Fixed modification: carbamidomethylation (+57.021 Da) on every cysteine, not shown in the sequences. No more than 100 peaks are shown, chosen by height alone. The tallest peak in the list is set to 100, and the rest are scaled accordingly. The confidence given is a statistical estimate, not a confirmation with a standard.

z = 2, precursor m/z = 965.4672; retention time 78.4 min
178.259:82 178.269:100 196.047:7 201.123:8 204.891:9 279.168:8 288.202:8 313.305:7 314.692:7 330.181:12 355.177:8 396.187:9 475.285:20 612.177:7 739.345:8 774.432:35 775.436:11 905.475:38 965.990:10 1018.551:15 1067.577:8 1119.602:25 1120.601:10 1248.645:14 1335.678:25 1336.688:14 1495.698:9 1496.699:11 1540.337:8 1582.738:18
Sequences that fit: {"FSLSCSETLMGELGSIAK": "near certain"}
Molecular formula: C82H136N20O29S2
Error: -1.3 ppm
Cleavages seen: 9 of 17
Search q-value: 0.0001
From protein: Guanine deaminase (GDA, A0A8I5MZX5)
Peak annotations: 905.475 y9 | 774.432 y8 | 1119.602 y11 | 1335.678 y13 | 475.285 y5 | 1582.738 y15 | 1018.551 y10 | 1336.688 y13 13C | 1248.645 y12 | 330.181 b3-H2O | 775.436 y8 13C | 1496.699 y14 13C | 1120.601 y11 13C | 1495.698 y14 | 201.123 y2-NH3 | 739.345 y14-H2O++

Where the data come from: Sample conditions: organism: Papio (baboon). The enzyme used for digestion was trypsin. The measurements used Orbitrap Fusion Lumos as the mass spectrometer and HCD for fragmentation.